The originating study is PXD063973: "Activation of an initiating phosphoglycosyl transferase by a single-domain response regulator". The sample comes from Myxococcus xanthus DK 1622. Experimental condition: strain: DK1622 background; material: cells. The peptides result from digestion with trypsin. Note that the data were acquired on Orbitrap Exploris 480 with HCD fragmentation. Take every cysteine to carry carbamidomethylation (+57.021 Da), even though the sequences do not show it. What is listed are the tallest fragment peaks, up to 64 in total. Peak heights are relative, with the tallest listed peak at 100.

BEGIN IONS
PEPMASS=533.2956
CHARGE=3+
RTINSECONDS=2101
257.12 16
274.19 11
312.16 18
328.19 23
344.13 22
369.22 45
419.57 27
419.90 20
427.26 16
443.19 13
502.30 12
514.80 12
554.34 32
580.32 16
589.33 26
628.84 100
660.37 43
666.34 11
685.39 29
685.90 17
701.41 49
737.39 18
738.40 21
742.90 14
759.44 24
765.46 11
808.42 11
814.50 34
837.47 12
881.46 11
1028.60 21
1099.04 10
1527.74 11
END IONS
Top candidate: IDLPMDVLFGKPPR, 0.99
PTMs: none; Chemical formula: C74H120N18O19S; Error: -3.0 ppm; Explained intensity: 56%; Backbone bonds with an ion: 9 of 13; Protein match: Phosphoribosylformylglycinamidine synthase (purL, Q1D9V4); Residues: 601-614; Neutral mass: 1596.865 Da
Marked peaks:
y3 369.22
y5 554.34
y6 701.41
y7 814.50
y9 1028.60
y9++ 514.80
y10++ 580.32
y11++ 628.84
y11+++ 419.57
y12++ 685.39
y13++ 742.90
int. DVL 328.19
int. PMD 344.13